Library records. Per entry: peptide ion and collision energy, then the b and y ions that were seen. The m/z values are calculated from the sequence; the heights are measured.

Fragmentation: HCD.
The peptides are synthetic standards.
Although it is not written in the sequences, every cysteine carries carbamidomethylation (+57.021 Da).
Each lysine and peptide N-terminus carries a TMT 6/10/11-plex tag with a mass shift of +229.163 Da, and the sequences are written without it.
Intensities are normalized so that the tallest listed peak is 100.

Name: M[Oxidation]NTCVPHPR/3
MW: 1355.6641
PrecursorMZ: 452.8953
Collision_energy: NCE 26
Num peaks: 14
175.119 2 y1
205.119 2 y3²⁺
253.645 27 y4²⁺
272.172 12 y2
303.180 2 y5²⁺
409.231 5 y3
491.249 4 b2
506.283 100 y4
543.257 1 b7²⁺
592.296 11 b3
605.352 8 y5
752.327 23 b4
765.382 5 y6
851.395 8 b5

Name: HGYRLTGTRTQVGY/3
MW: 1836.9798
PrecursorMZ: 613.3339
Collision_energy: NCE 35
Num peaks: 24
182.081 98 y1
184.118 5 b1²⁺
212.629 3 b2²⁺
239.103 100 y2
294.161 5 b3²⁺
338.171 10 y3
367.229 30 b1
372.211 68 b4²⁺
424.251 22 b2
428.753 5 b5²⁺
479.277 6 b6²⁺
507.788 5 b7²⁺
558.312 17 b8²⁺
587.314 29 b3
626.344 6 y11²⁺
686.886 32 b10²⁺
707.875 8 y12²⁺
723.378 10 y6
736.386 27 y13²⁺
743.415 71 b4
824.426 11 y7
881.448 25 y8
982.495 25 y9
1095.579 24 y10

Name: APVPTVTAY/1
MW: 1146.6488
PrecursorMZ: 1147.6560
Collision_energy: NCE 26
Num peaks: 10
301.207 24 b1
398.260 6 b2
497.328 100 b3
594.381 1 b4
651.335 38 y6
695.429 21 b5
794.497 43 b6
847.456 39 y8
895.545 25 b7
966.582 30 b8

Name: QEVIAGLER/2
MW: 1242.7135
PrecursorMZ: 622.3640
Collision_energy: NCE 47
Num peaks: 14
175.119 100 y1
304.162 9 y2
358.229 35 b1
417.246 3 y3
474.267 8 y4
487.271 66 b2
545.304 9 y5
586.340 47 b3
658.388 5 y6
699.424 18 b4
757.457 8 y7
770.461 9 b5
827.482 12 b6
886.499 4 y8

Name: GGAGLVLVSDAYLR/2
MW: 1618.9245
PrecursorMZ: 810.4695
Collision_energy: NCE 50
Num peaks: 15
175.119 99 y1
287.192 23 b1
288.203 13 y2
344.213 32 b2
412.219 3 y7²⁺
415.250 33 b3
451.266 5 y3
472.272 100 b4
522.303 35 y4
585.356 95 b5
637.330 1 y5
684.424 54 b6
797.508 13 b7
896.577 1 b8
1098.636 1 b10

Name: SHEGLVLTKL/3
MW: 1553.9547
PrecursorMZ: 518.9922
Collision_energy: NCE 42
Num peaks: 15
227.634 11 b2²⁺
292.156 24 b3²⁺
317.202 6 b1
320.666 100 b4²⁺
377.208 15 b5²⁺
426.742 2 b6²⁺
454.261 19 b2
489.360 13 y2
583.304 6 b3
590.407 24 y3
640.325 22 b4
703.492 14 y4
753.409 8 b5
802.560 3 y5
852.478 1 b6